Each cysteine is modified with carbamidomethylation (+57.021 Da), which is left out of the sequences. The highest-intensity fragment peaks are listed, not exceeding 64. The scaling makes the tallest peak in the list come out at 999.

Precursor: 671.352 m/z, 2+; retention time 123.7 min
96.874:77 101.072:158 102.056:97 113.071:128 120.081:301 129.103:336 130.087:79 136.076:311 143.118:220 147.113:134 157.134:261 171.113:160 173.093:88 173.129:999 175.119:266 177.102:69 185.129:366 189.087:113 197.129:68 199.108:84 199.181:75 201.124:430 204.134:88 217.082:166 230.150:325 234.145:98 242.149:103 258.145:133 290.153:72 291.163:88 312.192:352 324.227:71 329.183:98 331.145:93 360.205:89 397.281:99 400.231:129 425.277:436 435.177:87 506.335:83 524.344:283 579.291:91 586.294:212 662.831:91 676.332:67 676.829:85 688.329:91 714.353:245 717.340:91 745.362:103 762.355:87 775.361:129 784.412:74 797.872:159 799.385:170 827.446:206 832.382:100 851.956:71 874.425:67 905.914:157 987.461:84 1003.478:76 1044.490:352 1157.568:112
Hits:
1. ALLGCIQGEGPAR | near certain, 99%
Modifications: only the fixed ones
Bonds covered: 8 of 12
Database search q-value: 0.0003
Measured neutral mass: 1340.689 Da
Stretches of unproven order: A1-L2, G8-E9, G10-A12
What each peak is:
175.119 y1
400.231 y4
586.294 y6
714.353 y7
827.446 y8
987.461 y9
1044.490 y10
1157.568 y11
579.291 y11++
185.129 b2
157.134 a2
331.145 int. LGC
101.072 Q immonium
102.056 E immonium

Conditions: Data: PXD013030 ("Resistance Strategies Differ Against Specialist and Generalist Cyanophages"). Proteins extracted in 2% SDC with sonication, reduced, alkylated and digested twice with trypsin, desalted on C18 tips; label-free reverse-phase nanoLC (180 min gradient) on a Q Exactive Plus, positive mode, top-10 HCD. Sample conditions: organism: Synechococcus; treatment: cyanophage infection. Protein cleavage by trypsin. Fragmentation was carried out by HCD.